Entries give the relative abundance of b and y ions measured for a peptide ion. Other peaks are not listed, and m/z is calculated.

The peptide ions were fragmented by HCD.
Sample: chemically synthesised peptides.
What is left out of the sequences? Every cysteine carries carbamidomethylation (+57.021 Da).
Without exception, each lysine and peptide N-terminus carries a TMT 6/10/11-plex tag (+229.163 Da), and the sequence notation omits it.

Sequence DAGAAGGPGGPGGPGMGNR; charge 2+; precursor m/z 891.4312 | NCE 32
175.119 5 y1
345.197 100 b1
416.234 7 b2
473.256 3 b3
544.293 8 b4
615.330 10 b5
631.298 5 y6
672.351 6 b6
688.320 2 y7
729.373 9 b7
842.394 6 y9
899.415 3 y10
940.469 7 b10
1053.489 6 y12
1094.543 2 b12
1110.511 3 y13
1151.564 3 b13
1167.532 7 y14
1238.569 5 y15
1366.628 3 y17
1437.665 23 y18

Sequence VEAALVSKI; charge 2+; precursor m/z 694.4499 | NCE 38
329.239 100 b1
430.294 19 y6^2+
458.281 91 b2
489.360 29 y2
529.318 52 b3
576.392 78 y3
600.355 83 b4
628.903 45 b8^2+
675.460 53 y4
713.440 78 b5
788.544 27 y5
812.508 51 b6
859.581 25 y6
899.540 13 b7
930.619 28 y7
1059.661 37 y8

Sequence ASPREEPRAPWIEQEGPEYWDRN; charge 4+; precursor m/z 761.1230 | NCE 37
133.061 4 y1
289.162 100 y2
301.207 12 b1
321.200 29 b4^2+
384.882 29 b8^3+
385.722 15 b5^2+
388.239 22 b2
404.189 24 y3
408.561 6 b9^3+
440.912 6 b10^3+
450.243 90 b6^2+
490.217 21 y7^2+
498.769 3 b7^2+
502.939 32 b11^3+
518.728 5 y8^2+
540.633 30 b12^3+
576.820 16 b8^2+
583.648 96 b13^3+
590.268 48 y4
612.338 6 b9^2+
626.334 73 b14^3+
660.865 2 b10^2+
669.348 81 b15^3+
688.355 72 b16^3+
720.706 7 b17^3+
753.331 70 y5
753.904 23 b11^2+
763.720 45 b18^3+
770.436 3 b5
810.446 11 b12^2+
818.075 9 b19^3+
874.968 32 b13^2+
880.101 2 b20^3+
882.374 21 y6
899.478 12 b6
918.443 17 b21^3+
938.997 10 b14^2+
979.427 35 y7
1003.518 14 b15^2+
1032.029 13 b16^2+
1036.448 54 y8
1072.003 13 y17^2+
1145.077 7 b18^2+
1165.491 16 y9
1293.549 8 y10
1422.592 3 y11

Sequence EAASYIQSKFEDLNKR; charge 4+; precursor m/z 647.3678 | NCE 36
175.119 7 y1
266.692 2 y2^2+
323.714 1 y3^2+
359.213 7 b1
380.256 100 y4^2+
430.250 4 b2
437.769 11 y5^2+
501.287 4 b3
502.290 1 y6^2+
532.315 1 y9^3+
575.002 2 y10^3+
575.825 2 y7^2+
588.319 9 b4
612.696 2 y11^3+
696.061 1 y13^3+
718.911 2 b9^2+
719.740 1 y14^3+
743.419 3 y15^3+
751.382 7 b5
759.504 1 y4
797.969 3 y9^2+
804.784 5 b15^3+
856.967 2 b11^2+
861.999 2 y10^2+
864.466 2 b6
914.480 11 b12^2+

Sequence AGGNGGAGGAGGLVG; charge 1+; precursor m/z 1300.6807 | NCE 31
301.207 22 b1
358.229 15 b2
415.250 19 b3
529.293 34 b4
586.315 22 b5
643.336 55 b6
714.373 67 b7
771.395 50 b8
828.416 51 b9
899.453 58 b10
956.475 44 b11
1013.496 71 b12
1126.580 100 b13
1225.649 83 b14

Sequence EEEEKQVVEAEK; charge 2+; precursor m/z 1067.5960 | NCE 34
359.213 24 b1
376.276 100 y1
488.255 23 b2
505.318 34 y2
576.355 79 y3
616.332 7 b6^2+
617.298 22 b3
665.866 15 b7^2+
694.929 43 y8^2+
705.398 57 y4
715.401 20 b8^2+
746.341 24 b4
759.451 33 y9^2+
779.922 29 b9^2+
804.466 46 y5
815.440 20 b10^2+
823.972 29 y10^2+
879.962 29 b11^2+
888.493 53 y11^2+
903.535 27 y6
1031.593 22 y7
1103.599 35 b5
1231.657 36 b6
1330.725 27 b7
1388.851 9 y8
1429.794 18 b8
1558.836 21 b9
1629.874 11 b10
1758.916 9 b11

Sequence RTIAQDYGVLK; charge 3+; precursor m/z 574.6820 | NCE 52
193.639 16 b1^2+
244.163 23 b2^2+
300.705 9 b3^2+
336.224 12 b4^2+
376.276 100 y1
400.253 25 b5^2+
457.766 70 b6^2+
487.319 12 b2
489.360 61 y2
567.809 5 b8^2+
588.428 6 y3
600.403 9 b3
645.450 16 y4
671.440 14 b4
799.499 9 b5
808.513 3 y5
914.526 21 b6
1077.589 1 b7
1134.610 3 b8

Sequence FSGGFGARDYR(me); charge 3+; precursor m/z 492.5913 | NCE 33
189.135 9 y1
352.198 99 y2
376.196 3 y6^2+
377.239 3 b1
449.730 2 y7^2+
464.271 2 b2
467.225 6 y3
505.274 4 b8^2+
506.752 4 y9^2+
521.292 5 b3
550.268 6 y10^2+
562.788 100 b9^2+
578.314 22 b4
644.320 4 b10^2+
725.382 3 b5
782.403 4 b6
853.441 2 b7

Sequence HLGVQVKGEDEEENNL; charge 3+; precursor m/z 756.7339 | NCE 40
132.102 6 y1
184.118 2 b1^2+
240.660 5 b2^2+
246.145 6 y2
269.171 25 b3^2+
318.705 11 b4^2+
367.229 100 b1
382.734 32 b5^2+
432.269 3 b6^2+
480.313 40 b2
537.335 64 b3
610.898 38 b7^2+
636.403 45 b4
639.408 9 b8^2+
703.930 13 b9^2+
761.443 50 b10^2+
764.462 29 b5
825.964 17 b11^2+
863.530 10 b6
890.486 9 b12^2+
955.007 5 b13^2+
1012.028 3 b14^2+

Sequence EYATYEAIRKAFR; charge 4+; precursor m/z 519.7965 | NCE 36
175.119 41 y1
322.187 4 y2
340.561 5 y6^3+
359.213 37 b1
364.240 100 y7^3+
375.745 12 y4^2+
393.224 7 y3
407.254 3 y8^3+
453.795 3 y5^2+
461.608 12 y9^3+
495.291 11 y10^3+
518.970 6 y11^3+
522.276 68 b2
545.856 15 y7^2+
573.324 40 y12^3+
585.666 6 b11^3+
593.313 74 b3
610.377 20 y8^2+
634.689 41 b12^3+
691.909 26 y9^2+
694.361 63 b4
742.433 20 y10^2+
777.951 30 y11^2+
857.424 17 b5
859.483 26 y12^2+
986.467 15 b6

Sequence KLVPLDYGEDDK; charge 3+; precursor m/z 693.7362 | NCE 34
294.218 9 b1^2+
350.760 44 b2^2+
376.276 25 y1
400.294 100 b3^2+
448.820 4 b4^2+
478.232 2 y6^2+
491.303 14 y2
505.362 15 b5^2+
562.876 65 b6^2+
587.428 5 b1
606.330 12 y3
640.814 8 y9^2+
644.407 8 b7^2+
672.918 7 b8^2+
700.512 9 b2
735.372 6 y4
737.440 4 b9^2+
792.394 19 y5
794.953 4 b10^2+
799.581 17 b3
852.466 4 b11^2+
955.457 17 y6
1009.717 2 b5
1070.484 7 y7
1124.744 3 b6
1183.568 2 y8
1280.621 14 y9

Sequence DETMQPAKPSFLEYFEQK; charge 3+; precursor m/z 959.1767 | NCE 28
345.197 6 b1
376.276 13 y1
474.240 11 b2
504.334 13 y2
575.287 4 b3
633.377 8 y3
680.371 100 b8^2+
706.328 7 b4
758.898 9 y10^2+
772.413 8 b10^2+
780.445 13 y4
834.386 31 b5
845.947 11 b11^2+
902.489 19 b12^2+
937.527 12 y11^2+
943.509 13 y5
967.011 24 b13^2+
1002.476 5 b7
1021.572 44 y13^2+
1048.542 14 b14^2+
1072.551 10 y6
1085.601 5 y14^2+
1122.077 9 b15^2+
1185.635 4 y7
1186.598 12 b16^2+
1201.645 7 y16^2+
1266.167 5 y17^2+
1332.704 5 y8
1516.788 26 y10